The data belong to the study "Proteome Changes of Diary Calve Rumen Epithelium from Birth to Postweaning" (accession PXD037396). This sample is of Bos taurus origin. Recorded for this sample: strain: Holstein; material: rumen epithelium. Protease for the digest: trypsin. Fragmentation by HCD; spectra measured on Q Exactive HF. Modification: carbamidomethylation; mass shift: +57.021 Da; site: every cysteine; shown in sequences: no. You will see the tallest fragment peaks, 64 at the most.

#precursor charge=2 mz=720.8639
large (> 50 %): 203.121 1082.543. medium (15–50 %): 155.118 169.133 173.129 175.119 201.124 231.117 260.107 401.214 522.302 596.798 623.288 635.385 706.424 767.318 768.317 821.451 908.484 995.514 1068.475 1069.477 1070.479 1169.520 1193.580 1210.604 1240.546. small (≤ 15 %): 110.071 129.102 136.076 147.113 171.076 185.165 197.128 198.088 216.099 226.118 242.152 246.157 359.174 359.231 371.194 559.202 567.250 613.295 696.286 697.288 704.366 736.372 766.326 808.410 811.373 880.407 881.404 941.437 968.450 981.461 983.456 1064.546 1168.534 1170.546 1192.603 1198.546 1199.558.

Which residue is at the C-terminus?
That is arginine (R).

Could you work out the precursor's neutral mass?
1439.713 Da, found by subtracting 1.00728 from the m/z and multiplying the difference by 2.

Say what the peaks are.
175.119 = y1 +R, 246.157 = y2 +A, 522.302 = y4 +YL, 635.385 = y5 +I, 706.424 = y6 +A, 821.451 = y7 +D, 908.484 = y8 +S, 995.514 = y9 +S, 1082.543 = y10 +S, 1210.604 = y11 +Q, 231.117 = b2 +VM, 359.174 = b3 +Q, 1064.546 = y10-H2O, 1192.603 = y11-H2O, 1193.580 = y11-NH3, 596.798 = y11-H2O++, 203.121 = a2, 198.088 = int QS-H2O, 216.099 = int QS, 260.107 = int MQ, 136.076 = imm. Y

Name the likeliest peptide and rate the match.
VMQSSSDAIYLAR
Conf.: 99%
Other candidates: nothing close